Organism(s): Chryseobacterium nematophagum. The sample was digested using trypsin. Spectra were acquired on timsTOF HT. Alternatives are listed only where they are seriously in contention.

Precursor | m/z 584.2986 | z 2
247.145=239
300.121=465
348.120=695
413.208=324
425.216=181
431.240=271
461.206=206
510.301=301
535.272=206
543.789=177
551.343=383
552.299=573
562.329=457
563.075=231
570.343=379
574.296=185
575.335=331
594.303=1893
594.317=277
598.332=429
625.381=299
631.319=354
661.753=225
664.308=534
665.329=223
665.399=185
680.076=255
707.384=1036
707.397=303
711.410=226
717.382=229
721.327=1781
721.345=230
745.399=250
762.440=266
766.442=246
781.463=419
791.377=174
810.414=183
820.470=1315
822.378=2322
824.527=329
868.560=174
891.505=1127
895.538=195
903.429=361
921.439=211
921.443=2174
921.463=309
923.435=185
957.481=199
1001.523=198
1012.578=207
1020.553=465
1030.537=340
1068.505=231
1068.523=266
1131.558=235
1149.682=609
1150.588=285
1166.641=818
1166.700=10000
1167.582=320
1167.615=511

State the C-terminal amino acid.
K (lysine).

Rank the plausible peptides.
M(+15.99)EALIYHFK, 0.99

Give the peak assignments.
* 348.120 = b3
* 431.240 = y3
* 461.206 = b4
* 552.299 = precursor-CH4SO^2
* 574.296 = b5
* 594.303 = y4
* 707.384 = y5
* 810.414 = b7-CH4SO
* 820.470 = y6
* 891.505 = y7
* 957.481 = b8-CH4SO
* 1020.553 = y8
* 1167.582 = precursor

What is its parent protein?
NADH-quinone oxidoreductase subunit D (nuoD, A0A3M7LFQ2), residues 319 to 327.